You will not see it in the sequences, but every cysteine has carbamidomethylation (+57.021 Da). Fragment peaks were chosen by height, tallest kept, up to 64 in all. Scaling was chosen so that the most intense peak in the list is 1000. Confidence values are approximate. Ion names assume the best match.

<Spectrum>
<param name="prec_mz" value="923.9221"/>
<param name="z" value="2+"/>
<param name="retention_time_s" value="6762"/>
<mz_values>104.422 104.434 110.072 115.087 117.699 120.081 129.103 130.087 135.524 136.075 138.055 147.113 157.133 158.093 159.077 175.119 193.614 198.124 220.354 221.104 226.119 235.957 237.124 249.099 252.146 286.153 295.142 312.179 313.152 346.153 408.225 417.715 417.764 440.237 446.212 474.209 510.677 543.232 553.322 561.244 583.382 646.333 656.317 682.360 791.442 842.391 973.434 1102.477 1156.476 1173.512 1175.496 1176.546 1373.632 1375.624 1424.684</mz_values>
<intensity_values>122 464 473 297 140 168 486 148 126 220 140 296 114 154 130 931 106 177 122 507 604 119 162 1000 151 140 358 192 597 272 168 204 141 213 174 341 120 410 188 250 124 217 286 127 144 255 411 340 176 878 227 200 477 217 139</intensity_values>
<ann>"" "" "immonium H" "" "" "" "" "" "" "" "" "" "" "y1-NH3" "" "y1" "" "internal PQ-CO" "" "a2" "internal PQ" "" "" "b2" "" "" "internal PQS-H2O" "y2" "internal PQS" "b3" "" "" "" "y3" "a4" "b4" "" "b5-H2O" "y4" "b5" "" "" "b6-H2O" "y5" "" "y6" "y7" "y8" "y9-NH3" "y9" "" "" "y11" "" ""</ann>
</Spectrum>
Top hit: [Gln->pyro-Glu]-QHPQSIAEMCELQHR (0.99)
PTMs: cyclisation to pyroglutamate on the N-terminus
Elemental formula: C76H119N25O25S2
Calculated mass: 1845.8250 Da
Precursor error: +2.5 ppm
Backbone bonds with an ion: 13 of 14
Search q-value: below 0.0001
Protein's organism: Bordetella bronchiseptica
Neutral mass: 1845.830 Da
Residues the ladder does not order: Q1-H2

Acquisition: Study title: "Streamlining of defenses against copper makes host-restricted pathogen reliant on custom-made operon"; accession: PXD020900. The sample material stems from Bordetella bronchiseptica. Sample details: material: cells; medium: Stainer-Scholte medium. Protease used: trypsin. Instrument for these spectra: Q Exactive.